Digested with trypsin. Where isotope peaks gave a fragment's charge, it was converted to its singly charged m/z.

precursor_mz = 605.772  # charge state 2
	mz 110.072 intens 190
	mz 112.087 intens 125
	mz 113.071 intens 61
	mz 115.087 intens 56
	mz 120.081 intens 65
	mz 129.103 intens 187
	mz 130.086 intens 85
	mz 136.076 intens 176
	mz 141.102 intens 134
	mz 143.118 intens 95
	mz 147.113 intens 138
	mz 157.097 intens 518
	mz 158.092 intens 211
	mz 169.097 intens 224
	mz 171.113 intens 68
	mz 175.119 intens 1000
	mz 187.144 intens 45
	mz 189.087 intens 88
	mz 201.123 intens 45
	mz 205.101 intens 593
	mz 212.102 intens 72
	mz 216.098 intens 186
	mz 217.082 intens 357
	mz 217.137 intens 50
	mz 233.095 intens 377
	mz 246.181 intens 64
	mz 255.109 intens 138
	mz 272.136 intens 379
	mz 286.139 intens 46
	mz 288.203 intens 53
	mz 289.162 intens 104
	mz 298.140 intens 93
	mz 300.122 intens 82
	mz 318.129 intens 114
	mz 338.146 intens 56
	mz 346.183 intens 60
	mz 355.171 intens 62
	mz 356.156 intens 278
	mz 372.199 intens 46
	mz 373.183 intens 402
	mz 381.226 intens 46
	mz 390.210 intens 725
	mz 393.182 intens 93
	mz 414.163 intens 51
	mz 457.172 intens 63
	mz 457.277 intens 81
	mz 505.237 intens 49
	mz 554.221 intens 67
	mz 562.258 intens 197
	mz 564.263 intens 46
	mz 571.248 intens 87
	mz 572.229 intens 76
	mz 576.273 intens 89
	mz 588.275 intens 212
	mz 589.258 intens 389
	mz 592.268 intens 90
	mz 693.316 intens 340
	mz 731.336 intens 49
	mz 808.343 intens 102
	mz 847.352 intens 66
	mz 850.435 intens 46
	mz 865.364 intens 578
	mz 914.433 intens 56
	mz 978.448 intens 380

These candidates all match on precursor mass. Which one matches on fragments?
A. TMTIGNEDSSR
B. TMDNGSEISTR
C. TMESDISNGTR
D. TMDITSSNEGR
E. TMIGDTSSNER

Answer: E

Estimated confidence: 99%
Ion assignments: 112.087 (immonium R-NH3) | 158.092 (y1-NH3) | 175.119 (y1) | 205.101 (a2) | 233.095 (b2) | 286.139 (int IGD) | 346.183 (b3) | 505.237 (y4) | 592.268 (y5) | 693.316 (y6) | 808.343 (y7) | 847.352 (y8-H2O) | 865.364 (y8) | 978.448 (y9)